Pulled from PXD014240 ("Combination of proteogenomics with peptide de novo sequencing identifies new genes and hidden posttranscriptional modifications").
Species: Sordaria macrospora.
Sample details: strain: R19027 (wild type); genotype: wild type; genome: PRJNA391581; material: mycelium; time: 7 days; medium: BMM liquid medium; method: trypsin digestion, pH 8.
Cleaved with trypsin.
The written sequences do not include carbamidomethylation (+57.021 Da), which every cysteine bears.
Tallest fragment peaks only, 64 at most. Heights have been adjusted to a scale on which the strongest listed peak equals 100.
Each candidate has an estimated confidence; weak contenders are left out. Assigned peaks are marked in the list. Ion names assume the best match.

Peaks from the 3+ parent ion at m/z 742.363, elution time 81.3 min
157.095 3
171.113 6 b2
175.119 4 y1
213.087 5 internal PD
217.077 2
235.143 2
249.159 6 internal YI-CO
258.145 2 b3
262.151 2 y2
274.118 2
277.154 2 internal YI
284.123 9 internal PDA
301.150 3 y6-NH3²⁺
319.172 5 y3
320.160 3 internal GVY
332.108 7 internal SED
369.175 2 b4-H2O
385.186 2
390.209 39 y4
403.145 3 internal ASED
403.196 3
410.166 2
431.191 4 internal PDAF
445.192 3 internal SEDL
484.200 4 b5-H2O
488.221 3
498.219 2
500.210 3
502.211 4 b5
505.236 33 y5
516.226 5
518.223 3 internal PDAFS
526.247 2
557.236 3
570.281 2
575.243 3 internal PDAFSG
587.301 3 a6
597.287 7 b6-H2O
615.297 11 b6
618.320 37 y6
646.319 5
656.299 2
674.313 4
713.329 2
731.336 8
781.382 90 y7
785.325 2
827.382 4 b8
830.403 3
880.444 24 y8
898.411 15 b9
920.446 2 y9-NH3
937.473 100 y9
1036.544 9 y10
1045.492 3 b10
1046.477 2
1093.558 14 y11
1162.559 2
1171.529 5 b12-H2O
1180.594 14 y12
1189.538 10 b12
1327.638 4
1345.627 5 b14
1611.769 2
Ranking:
* VASEDLPDAFSGVGVYIDAGSR (confident, 99%)
Calculated monoisotopic mass: 2224.0648 Da; Backbone bonds with an ion: 18 of 21; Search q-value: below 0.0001; Protein match: Mitochondrial-processing peptidase subunit alpha (SMACR_00087, A0A8S8ZDQ6); Organism: Sordaria macrospora; Precursor neutral mass: 2224.067 Da